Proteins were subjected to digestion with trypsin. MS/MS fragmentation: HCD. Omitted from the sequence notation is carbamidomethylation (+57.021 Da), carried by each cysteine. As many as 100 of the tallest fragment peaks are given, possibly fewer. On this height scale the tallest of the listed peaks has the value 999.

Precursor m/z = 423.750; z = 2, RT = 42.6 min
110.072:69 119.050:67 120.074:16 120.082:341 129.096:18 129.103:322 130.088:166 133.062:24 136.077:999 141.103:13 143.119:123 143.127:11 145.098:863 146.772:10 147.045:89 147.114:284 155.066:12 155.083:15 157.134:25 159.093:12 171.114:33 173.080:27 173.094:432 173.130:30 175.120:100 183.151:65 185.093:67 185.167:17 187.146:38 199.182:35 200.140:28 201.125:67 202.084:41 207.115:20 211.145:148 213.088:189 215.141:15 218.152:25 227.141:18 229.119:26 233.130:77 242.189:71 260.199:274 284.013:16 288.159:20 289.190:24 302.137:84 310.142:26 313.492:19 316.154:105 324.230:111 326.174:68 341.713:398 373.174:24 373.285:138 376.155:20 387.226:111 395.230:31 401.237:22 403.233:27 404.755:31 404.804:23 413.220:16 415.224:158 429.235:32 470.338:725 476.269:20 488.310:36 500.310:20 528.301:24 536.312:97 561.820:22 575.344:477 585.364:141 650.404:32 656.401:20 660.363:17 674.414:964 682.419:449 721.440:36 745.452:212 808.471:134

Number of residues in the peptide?
8 amino acid residues.

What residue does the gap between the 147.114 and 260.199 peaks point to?
The match is leucine or isoleucine (L/I): gap 113.085, residue mass 113.084.

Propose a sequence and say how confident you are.
TAVSDILK
Probability correct: 90%

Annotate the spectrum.
y(1)-H2O at 129.103 | y(1)-NH3 at 130.088 | a(2) at 145.098 | y(1) at 147.114 | b(2)-H2O at 155.083 | b(2) at 173.094 | y(2)-H2O at 242.189 | y(2) at 260.199 | VSD internal at 302.137 | SDI internal at 316.154 | AVSD internal at 373.174 | y(3) at 373.285 | VSDI internal at 415.224 | SDIL internal at 429.235 | y(4) at 488.310 | y(5) at 575.344 | y(6)-H2O at 656.401 | y(6) at 674.414 | y(7) at 745.452

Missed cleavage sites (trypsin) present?
None.

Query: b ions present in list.
b2.

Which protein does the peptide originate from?
BRCA2-interacting transcriptional repressor EMSY (EMSY, Q7Z589), residues 1144 to 1151.

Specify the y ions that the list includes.
y1, y2, y3, y4, y5, y6 and y7.